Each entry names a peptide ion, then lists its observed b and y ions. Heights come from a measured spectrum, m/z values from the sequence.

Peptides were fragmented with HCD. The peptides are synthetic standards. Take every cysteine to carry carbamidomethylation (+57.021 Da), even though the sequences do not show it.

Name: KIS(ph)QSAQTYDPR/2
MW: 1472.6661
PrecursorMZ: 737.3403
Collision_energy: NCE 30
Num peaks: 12
175.119 3 y1
242.186 3 b2
272.172 100 y2
651.310 4 y5
779.368 1 y6
823.371 1 b7
850.405 2 y7
937.437 3 y8
1065.496 3 y9
1087.482 3 b9
1202.509 26 b10
1232.494 2 y10

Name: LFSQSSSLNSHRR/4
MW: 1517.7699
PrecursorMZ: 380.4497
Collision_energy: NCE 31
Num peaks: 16
175.119 22 y1
234.643 2 y3 2+
261.160 24 b2
278.159 4 y4 2+
335.181 24 y5 2+
348.192 9 b3
391.723 31 y6 2+
435.239 100 y7 2+
468.279 2 y3
476.250 3 b4
478.755 55 y8 2+
522.271 30 y9 2+
586.300 4 y10 2+
594.786 3 b11 2+
629.816 8 y11 2+
669.354 2 y5

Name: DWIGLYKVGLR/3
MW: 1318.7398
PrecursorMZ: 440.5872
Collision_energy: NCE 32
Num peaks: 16
175.119 21 y1
286.698 9 y5 2+
288.203 3 y2
302.114 44 b2
345.224 37 y3
368.229 28 y6 2+
424.771 13 y7 2+
444.293 69 y4
453.282 100 y8 2+
472.219 2 b4
509.824 77 y9 2+
572.388 50 y5
602.864 1 y10 2+
735.451 49 y6
848.535 7 y7
905.557 19 y8

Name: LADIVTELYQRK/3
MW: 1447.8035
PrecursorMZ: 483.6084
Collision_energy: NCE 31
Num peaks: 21
147.113 9 y1
185.128 30 b2
300.155 44 b3
303.214 6 y2
354.214 6 y5 2+
413.239 2 b4
418.735 5 y6 2+
431.272 14 y3
469.259 33 y7 2+
518.793 48 y8 2+
575.335 20 y9 2+
594.336 42 y4
632.848 51 y10 2+
668.367 48 y11 2+
707.420 40 y5
742.398 1 b7
836.462 37 y6
937.510 100 y7
1018.546 2 b9
1036.579 36 y8
1149.663 2 y9

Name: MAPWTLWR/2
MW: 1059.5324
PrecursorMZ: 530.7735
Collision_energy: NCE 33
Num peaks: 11
175.119 13 y1
203.085 14 b2
361.198 6 y2
381.208 2 y5 2+
429.735 100 y6 2+
465.253 2 y7 2+
474.282 11 y3
575.330 73 y4
761.409 47 y5
858.462 50 y6
929.499 6 y7